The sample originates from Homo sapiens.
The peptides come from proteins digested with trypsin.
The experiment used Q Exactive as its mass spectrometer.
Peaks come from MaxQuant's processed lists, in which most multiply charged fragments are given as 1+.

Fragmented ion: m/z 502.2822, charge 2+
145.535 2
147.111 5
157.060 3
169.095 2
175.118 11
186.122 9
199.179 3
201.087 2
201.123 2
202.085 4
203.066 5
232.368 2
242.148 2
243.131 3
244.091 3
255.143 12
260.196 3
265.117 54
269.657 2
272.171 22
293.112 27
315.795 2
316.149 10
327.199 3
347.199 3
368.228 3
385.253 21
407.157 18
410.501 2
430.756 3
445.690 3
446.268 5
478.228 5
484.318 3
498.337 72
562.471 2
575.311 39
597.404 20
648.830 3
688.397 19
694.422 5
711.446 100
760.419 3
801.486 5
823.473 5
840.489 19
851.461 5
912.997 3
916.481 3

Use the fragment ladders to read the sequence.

For the precursor at m/z 502.2822 in charge state 2+, the neutral mass is 1002.550 Da.

y ions read from the C-terminal end; the starting point is water plus a proton (19.018):
y1 175.118: +156.100 = R
y2 272.171: +97.053 = P
y3 385.253: +113.082 = L/I
y4 498.337: +113.084 = L/I
y5 597.404: +99.067 = V
y6 711.446: +114.042 = N
y7 840.489: +129.043 = E
Gap between the last y ion and the whole peptide (MH+): 163.07 = Y

Take a proton (1.007) as the start and read the b series from the N-terminus:
b2 293.112: +292.105 = a mass that would fit E + Y
b3 407.157: +114.045 = N

YENVIIPR matches; calculated mass 1002.550 Da. The steps do not tell L from I, so the letters chosen there are not shown by the ladders.

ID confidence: 99%
Peak assignments:
mz,ion
175.118,y1+
244.091,int EN
255.143,y2-NH3+
265.117,a2+
272.171,y2+
293.112,b2+
327.199,int NVI
368.228,y3-NH3+
385.253,y3+
407.157,b3+
498.337,y4+
597.404,y5+
694.422,y6-NH3+
711.446,y6+
840.489,y7+